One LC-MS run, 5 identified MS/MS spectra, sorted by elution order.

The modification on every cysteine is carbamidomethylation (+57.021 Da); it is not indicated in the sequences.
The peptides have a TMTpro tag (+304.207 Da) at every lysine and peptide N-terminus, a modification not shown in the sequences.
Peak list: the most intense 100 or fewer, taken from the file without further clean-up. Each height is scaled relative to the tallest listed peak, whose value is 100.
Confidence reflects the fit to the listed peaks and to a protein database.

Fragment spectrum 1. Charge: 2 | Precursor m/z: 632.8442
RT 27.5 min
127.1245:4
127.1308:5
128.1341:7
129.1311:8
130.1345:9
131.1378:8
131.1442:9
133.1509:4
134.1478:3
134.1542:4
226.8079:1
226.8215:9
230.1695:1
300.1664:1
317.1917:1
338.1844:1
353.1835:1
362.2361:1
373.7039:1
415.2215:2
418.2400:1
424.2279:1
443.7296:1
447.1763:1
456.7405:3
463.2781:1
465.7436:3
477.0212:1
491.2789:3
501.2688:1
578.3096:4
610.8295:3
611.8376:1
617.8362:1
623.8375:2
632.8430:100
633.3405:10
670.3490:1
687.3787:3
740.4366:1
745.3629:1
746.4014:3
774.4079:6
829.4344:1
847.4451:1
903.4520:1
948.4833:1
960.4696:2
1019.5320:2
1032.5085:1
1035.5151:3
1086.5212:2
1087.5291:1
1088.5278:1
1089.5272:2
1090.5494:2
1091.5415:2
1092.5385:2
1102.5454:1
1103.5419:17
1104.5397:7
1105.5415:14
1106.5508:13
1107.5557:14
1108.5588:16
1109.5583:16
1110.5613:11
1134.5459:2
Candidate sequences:
* GESPATTAAR	99%
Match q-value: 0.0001
From protein: tRNA-specific adenosine deaminase (tadA, Q6MR63)
Precursor neutral mass: 1263.674 Da
Fragment annotation: 317.1917 (y3), 418.2400 (y4), 687.3787 (y7), 774.4079 (y8), 903.4520 (y9), 362.2361 (b1), 491.2789 (b2), 578.3096 (b3), 746.4014 (b5), 847.4451 (b6), 948.4833 (b7), 1019.5320 (b8), 300.1664 (y3-NH3), 670.3490 (y7-NH3), 829.4344 (b6-H2O), 463.2781 (a2), 623.8375 (precursor-H2O++), 632.8430 (precursor++), 127.1245 (tag reporter), 127.1308 (tag reporter), 128.1341 (tag reporter), 129.1311 (tag reporter), 130.1345 (tag reporter), 131.1378 (tag reporter), 131.1442 (tag reporter), 133.1509 (tag reporter), 134.1478 (tag reporter), 134.1542 (tag reporter), 633.3405 (precursor++ isotope)

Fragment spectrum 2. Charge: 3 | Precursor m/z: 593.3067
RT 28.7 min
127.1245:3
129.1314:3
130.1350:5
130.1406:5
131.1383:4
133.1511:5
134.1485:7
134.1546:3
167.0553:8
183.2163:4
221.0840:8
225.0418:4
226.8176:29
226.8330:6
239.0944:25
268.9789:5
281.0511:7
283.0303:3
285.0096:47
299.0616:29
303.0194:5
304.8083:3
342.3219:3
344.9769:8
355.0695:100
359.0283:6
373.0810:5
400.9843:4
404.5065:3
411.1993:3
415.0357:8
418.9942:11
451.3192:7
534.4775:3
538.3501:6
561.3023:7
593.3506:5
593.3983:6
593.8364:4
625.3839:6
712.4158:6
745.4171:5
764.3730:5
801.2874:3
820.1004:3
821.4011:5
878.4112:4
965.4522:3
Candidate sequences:
* DESQGGSTSSSK	90%
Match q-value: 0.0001
From protein: Outer membrane protein beta-barrel domain-containing protein (Bd3226, Q6MID6)
Precursor neutral mass: 1776.898 Da
Fragment annotation: 451.3192 (y1), 538.3501 (y2), 625.3839 (y3), 712.4158 (y4), 764.3730 (b4), 821.4011 (b5), 878.4112 (b6), 965.4522 (b7), 127.1245 (tag reporter), 129.1314 (tag reporter), 130.1350 (tag reporter), 130.1406 (tag reporter), 131.1383 (tag reporter), 133.1511 (tag reporter), 134.1485 (tag reporter), 134.1546 (tag reporter)

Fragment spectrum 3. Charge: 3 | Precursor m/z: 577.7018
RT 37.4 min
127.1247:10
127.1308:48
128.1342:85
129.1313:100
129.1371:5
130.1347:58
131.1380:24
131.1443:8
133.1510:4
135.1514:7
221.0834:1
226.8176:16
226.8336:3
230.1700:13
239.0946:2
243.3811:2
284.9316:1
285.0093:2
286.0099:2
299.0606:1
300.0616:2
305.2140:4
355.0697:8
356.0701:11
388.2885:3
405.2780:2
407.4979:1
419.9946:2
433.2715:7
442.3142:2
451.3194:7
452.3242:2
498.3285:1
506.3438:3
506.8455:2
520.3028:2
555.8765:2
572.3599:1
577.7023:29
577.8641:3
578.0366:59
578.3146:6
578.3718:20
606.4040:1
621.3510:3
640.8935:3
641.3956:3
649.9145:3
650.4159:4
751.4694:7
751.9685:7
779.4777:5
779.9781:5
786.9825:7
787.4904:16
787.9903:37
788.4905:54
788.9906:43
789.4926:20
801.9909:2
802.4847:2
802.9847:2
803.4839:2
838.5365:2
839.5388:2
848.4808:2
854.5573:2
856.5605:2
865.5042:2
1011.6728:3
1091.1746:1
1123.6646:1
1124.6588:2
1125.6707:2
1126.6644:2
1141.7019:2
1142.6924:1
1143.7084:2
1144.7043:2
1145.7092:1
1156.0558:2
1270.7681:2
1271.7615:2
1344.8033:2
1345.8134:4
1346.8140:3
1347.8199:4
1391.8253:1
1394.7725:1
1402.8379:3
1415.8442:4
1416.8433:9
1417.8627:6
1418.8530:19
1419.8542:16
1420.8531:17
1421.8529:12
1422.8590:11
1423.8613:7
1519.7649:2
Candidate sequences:
* QSTVQKK	90%
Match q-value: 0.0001
From protein: Chromosome partition protein Smc (smc, Q6MNS9)
Precursor neutral mass: 1730.084 Da
Fragment annotation: 451.3194 (y1), 442.3142 (y2++), 1011.6728 (y3), 506.3438 (y3++), 555.8765 (y4++), 606.4040 (y5++), 649.9145 (y6++), 433.2715 (b1), 520.3028 (b2), 621.3510 (b3), 848.4808 (b5), 640.8935 (b6++), 405.2780 (a1), 577.7023 (precursor+++), 305.2140 (intact tag), 127.1247 (tag reporter), 127.1308 (tag reporter), 128.1342 (tag reporter), 129.1313 (tag reporter), 129.1371 (tag reporter), 130.1347 (tag reporter), 131.1380 (tag reporter), 131.1443 (tag reporter), 133.1510 (tag reporter), 135.1514 (tag reporter), 452.3242 (y1 isotope), 506.8455 (y3++ isotope), 578.0366 (precursor+++ isotope), 578.3718 (precursor+++ 2nd isotope), 641.3956 (b6++ isotope), 650.4159 (y6++ isotope)

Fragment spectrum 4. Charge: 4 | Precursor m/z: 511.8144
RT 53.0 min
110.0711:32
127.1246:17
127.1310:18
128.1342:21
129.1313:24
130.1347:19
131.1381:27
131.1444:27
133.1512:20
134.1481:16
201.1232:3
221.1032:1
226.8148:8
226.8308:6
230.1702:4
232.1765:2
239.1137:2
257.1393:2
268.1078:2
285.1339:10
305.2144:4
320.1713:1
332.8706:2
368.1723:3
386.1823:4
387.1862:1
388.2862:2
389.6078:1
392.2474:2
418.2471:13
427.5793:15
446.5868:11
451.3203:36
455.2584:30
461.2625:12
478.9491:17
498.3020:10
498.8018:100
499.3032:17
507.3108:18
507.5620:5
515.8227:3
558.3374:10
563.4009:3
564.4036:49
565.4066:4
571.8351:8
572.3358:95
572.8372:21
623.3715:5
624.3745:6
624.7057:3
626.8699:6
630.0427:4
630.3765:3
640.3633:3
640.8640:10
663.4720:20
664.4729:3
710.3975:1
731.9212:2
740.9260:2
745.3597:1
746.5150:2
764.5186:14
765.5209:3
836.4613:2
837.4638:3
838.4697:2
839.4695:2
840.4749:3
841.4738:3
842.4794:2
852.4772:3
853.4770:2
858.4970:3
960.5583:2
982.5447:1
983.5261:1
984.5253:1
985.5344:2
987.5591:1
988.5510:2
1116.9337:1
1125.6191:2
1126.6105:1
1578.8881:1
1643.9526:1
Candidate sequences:
* SGKDFHTVIK	99%
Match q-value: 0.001
From protein: Probable transaldolase (tal, Q6MRM6)
Precursor neutral mass: 2043.228 Da
Fragment annotation: 451.3203 (y1), 564.4036 (y2), 663.4720 (y3), 764.5186 (y4), 392.2474 (b1), 498.8018 (b4++), 572.3358 (b5++), 640.8640 (b6++), 427.5793 (b6+++), 461.2625 (b7+++), 740.9260 (b8++), 746.5150 (y4-H2O), 515.8227 (y6-H2O++), 731.9212 (b8-H2O++), 507.3108 (precursor-H2O++++), 507.5620 (precursor-NH3++++), 201.1232 (int(TV)), 221.1032 (int(HT-H2O)), 239.1137 (int(HT)), 257.1393 (int(FH-CO)), 285.1339 (int(FH)), 368.1723 (int(FHT-H2O)), 386.1823 (int(FHT)), 110.0711 (immonium H), 305.2144 (intact tag), 127.1246 (tag reporter), 127.1310 (tag reporter), 128.1342 (tag reporter), 129.1313 (tag reporter), 130.1347 (tag reporter), 131.1381 (tag reporter), 131.1444 (tag reporter), 133.1512 (tag reporter), 134.1481 (tag reporter), 387.1862 (int(FHT) isotope), 499.3032 (b4++ isotope), 565.4066 (y2 isotope), 572.8372 (b5++ isotope), 664.4729 (y3 isotope), 765.5209 (y4 isotope)

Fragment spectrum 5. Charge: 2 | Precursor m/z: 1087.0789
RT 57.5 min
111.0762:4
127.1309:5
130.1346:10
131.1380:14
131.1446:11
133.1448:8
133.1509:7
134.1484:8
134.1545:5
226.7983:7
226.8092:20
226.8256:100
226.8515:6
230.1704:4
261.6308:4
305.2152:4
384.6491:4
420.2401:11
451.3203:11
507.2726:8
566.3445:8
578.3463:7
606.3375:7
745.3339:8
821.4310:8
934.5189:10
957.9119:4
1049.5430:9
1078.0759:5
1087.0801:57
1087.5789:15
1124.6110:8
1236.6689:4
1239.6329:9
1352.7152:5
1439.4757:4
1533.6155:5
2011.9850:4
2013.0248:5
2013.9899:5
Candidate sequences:
* DSVSQIDTGSEIADK	99%
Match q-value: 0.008
From protein: Methyl accepting chemotaxis protein (tsr, Q6MMZ7)
Precursor neutral mass: 2172.143 Da
Fragment annotation: 451.3203 (y1), 566.3445 (y2), 1124.6110 (y8), 1239.6329 (y9), 1352.7152 (y10), 420.2401 (b1), 507.2726 (b2), 606.3375 (b3), 821.4310 (b5), 934.5189 (b6), 1049.5430 (b7), 578.3463 (a3), 1078.0759 (precursor-H2O++), 1087.0801 (precursor++), 305.2152 (intact tag), 127.1309 (tag reporter), 130.1346 (tag reporter), 131.1380 (tag reporter), 131.1446 (tag reporter), 133.1448 (tag reporter), 133.1509 (tag reporter), 134.1484 (tag reporter), 134.1545 (tag reporter), 1087.5789 (precursor++ isotope)

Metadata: Taxon: Bdellovibrio bacteriovorus HD100. Sample conditions: strain: HD100 and K-12 MG1655; material: cell pellet; genotype: wild type; medium: Ca/HEPES buffer. The peptides come from proteins digested with trypsin. Data acquired on Orbitrap Fusion Lumos.